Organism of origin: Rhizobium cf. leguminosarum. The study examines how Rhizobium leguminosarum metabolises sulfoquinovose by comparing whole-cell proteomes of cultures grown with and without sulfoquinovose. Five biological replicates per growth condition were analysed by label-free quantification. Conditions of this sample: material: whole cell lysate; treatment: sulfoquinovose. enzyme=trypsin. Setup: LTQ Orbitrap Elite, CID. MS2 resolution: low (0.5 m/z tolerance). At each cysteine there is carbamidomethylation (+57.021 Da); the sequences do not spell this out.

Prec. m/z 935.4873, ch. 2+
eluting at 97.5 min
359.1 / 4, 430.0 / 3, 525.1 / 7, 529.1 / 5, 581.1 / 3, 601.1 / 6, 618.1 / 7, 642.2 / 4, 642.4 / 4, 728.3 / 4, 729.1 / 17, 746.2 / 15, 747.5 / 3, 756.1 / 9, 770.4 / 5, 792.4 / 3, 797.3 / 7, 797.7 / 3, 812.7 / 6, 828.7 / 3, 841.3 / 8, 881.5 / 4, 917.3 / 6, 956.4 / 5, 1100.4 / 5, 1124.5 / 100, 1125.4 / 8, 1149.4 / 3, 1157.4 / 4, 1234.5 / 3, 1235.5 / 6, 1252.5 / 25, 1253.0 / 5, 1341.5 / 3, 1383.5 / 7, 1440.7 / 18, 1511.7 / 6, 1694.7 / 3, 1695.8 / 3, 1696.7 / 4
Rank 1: MNLAGMQPADAGAIVAALR
Match confidence: 99%
Other contenders: -
Mods: none | Molecular formula: C79H136N24O24S2 | Monoisotopic mass: 1868.9601 Da | Share of listed intensity explained: 79% | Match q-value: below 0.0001 | Protein match: Tyrosine aminotransferase (tatA, A0A2K9ZDZ3) | Neutral mass: 1868.960 Da | Residues the ladder does not order: M1-N2, A4-G5, P8-A9, V15-R19
Annotation: 1124.5 is y12 | 1252.5 is y13 | 1440.7 is y15 or b15 | 729.1 is b7-NH3 | 746.2 is b7 | 756.1 is y16++ | 1125.4 is y12 isotope | 841.3 is y9 | 618.1 is b6 | 1383.5 is y14 | 812.7 is y17++ | 1235.5 is y13-NH3 | 601.1 is b6-NH3 | 770.4 is y8 | 956.4 is y10 | 1100.4 is b11 | 529.1 is y5 | 642.2 is y6 | 1157.4 is b12 | 728.3 is b7-H2O | 1234.5 is y13-H2O | 1341.5 is b14